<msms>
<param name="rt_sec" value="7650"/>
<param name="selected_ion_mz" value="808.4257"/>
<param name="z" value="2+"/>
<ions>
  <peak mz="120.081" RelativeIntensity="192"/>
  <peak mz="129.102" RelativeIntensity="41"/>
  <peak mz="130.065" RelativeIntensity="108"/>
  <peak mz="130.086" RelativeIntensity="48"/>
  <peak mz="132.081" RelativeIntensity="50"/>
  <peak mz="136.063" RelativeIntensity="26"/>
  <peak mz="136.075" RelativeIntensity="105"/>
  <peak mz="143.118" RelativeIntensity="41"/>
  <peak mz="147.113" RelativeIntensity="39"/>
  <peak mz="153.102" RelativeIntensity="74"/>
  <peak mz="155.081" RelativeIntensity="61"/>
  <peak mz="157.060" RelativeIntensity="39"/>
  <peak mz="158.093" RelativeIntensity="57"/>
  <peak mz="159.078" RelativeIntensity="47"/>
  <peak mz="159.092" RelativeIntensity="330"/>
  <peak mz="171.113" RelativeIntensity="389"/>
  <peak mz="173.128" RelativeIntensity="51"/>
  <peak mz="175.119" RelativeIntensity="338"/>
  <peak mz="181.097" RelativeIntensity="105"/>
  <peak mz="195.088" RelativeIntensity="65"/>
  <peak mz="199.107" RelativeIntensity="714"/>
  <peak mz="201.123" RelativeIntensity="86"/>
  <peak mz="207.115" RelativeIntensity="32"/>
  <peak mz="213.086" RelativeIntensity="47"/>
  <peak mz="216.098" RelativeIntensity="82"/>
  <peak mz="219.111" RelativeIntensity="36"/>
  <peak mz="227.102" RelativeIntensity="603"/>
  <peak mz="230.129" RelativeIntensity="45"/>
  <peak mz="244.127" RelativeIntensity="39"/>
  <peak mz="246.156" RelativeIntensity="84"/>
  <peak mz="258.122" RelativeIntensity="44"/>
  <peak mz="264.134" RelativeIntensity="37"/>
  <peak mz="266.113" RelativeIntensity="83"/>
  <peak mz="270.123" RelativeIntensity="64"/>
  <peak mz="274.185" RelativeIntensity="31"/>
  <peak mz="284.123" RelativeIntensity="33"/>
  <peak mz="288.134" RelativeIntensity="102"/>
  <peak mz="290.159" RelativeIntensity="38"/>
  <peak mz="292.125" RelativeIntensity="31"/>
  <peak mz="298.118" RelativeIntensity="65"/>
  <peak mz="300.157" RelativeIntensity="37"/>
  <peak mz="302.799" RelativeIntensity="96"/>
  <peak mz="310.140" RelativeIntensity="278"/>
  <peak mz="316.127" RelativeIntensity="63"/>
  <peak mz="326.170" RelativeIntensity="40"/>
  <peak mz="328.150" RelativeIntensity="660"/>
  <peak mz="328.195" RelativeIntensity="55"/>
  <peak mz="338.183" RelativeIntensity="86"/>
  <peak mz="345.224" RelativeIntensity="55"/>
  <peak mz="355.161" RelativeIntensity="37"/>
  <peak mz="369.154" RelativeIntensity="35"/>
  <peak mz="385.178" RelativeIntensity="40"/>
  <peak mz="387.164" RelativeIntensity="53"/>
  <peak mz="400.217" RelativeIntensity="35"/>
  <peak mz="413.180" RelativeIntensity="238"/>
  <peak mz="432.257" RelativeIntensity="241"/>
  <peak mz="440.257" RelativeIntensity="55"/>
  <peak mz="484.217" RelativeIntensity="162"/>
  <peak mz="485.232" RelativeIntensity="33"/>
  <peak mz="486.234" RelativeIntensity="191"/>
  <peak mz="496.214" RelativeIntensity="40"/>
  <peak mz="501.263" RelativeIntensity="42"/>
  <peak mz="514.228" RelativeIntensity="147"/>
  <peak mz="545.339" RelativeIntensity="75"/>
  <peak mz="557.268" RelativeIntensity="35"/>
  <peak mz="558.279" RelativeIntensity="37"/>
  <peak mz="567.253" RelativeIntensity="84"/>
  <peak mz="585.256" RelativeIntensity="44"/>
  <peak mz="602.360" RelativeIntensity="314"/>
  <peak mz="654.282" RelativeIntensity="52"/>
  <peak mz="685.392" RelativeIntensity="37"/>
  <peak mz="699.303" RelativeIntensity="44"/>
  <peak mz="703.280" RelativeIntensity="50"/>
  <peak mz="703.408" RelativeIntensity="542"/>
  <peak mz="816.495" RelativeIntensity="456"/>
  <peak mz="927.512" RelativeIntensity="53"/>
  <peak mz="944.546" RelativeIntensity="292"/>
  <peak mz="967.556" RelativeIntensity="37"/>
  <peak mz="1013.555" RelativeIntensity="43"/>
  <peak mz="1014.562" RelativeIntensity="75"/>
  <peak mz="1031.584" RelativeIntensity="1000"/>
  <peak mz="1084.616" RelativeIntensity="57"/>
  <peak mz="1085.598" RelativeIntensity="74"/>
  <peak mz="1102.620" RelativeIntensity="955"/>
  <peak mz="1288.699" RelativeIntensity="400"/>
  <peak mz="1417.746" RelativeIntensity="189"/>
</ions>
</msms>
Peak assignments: 175.119 -> y1, 246.156 -> y2, 345.224 -> y3, 432.257 -> y4, 545.339 -> y5, 602.360 -> y6, 703.408 -> y7, 816.495 -> y8, 944.546 -> y9, 1031.584 -> y10, 1102.620 -> y11, 1288.699 -> y12, 1417.746 -> y13, 199.107 -> b2, 328.150 -> b3, 514.228 -> b4, 158.093 -> y1-NH3, 328.195 -> y3-NH3, 685.392 -> y7-H2O, 1014.562 -> y10-NH3, 1084.616 -> y11-H2O, 1085.598 -> y11-NH3, 181.097 -> b2-H2O, 310.140 -> b3-H2O, 496.214 -> b4-H2O, 567.253 -> b5-H2O, 654.282 -> b6-H2O, 171.113 -> a2, 300.157 -> a3, 486.234 -> a4, 159.078 -> internal AS, 173.128 -> internal IS-CO, 201.123 -> internal IS, 216.098 -> internal SQ, 227.102 -> internal PE, 230.129 -> internal WA-CO, 258.122 -> internal WA, 288.134 -> internal EW-CO, 298.118 -> internal EW-H2O, 316.127 -> internal EW, 369.154 -> internal EWA-H2O, 387.164 -> internal EWA, 400.217 -> internal ASQL, 413.180 -> internal PEW, 484.217 -> internal PEWA, 159.092 -> imm W
Candidate sequences:
- TPEWASQLTGISVAR (firm, 99%)
Molecular formula: C71H114N20O23 | Monoisotopic mass: 1614.8366 Da | Cleavages seen: 13 of 14 | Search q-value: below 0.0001 | Source protein: Dimethyl sulfoxide reductase chain A (dmsA, B4EZ02) | Species: Proteus mirabilis | Precursor neutral mass: 1614.837 Da | Order taken from the database: T1-P2

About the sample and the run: The study covers Candida albicans and Proteus mirabilis HI4320. Recorded for this sample: strain: HI4320; medium: KBM cell culture medium; treatment: none (unconditioned medium); time: 5 h. enzyme=trypsin. Instrument | Q Exactive HF.